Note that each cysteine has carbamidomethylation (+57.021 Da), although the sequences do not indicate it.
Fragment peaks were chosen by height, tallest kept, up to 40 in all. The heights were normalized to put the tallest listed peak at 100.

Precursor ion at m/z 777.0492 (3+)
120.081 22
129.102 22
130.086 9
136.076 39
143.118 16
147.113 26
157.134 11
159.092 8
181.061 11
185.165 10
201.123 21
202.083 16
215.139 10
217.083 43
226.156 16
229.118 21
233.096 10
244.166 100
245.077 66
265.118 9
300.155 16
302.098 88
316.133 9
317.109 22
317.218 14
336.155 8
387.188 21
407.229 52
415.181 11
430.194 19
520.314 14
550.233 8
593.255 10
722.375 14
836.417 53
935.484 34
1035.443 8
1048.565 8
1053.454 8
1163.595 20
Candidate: DEGITMTYAAIDLVNSDIYPK
P(correct): 0.99
Modifications: none
Monoisotopic mass: 2328.1195 Da
Bonds covered: 13 of 20
Precursor neutral mass: 2328.126 Da
Peaks accounted for:
244.17 → y_2
302.10 → b_3
245.08 → b_2
836.42 → y_7
407.23 → y_3
217.08 → a_2
136.08 → Imm-Y
935.48 → y_8
147.11 → y_1
129.10 → y_1-18
317.11 → internal NSD
201.12 → internal ID-28
229.12 → internal ID
387.19 → a_4
1163.60 → y_10
430.19 → internal NSDI
226.16 → y_2-18
300.16 → internal EGI
202.08 → internal NS
722.38 → y_6
520.31 → y_4
415.18 → b_4
215.14 → internal IT
233.10 → internal TM
265.12 → internal TY
130.09 → y_1-17
1035.44 → b_10-18
1048.57 → y_9
336.16 → internal TYA
1053.45 → b_10

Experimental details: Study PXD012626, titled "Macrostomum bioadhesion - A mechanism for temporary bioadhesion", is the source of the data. Sample organism: Macrostomum lignano. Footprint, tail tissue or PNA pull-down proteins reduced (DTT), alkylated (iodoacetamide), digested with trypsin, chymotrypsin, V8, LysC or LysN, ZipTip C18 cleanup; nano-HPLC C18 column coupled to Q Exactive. Sample details: strain: DV1; material: tail tissue; extract: deglycosylated. The protease used was trypsin. The instrument in this experiment was Q Exactive; ions were fragmented by HCD.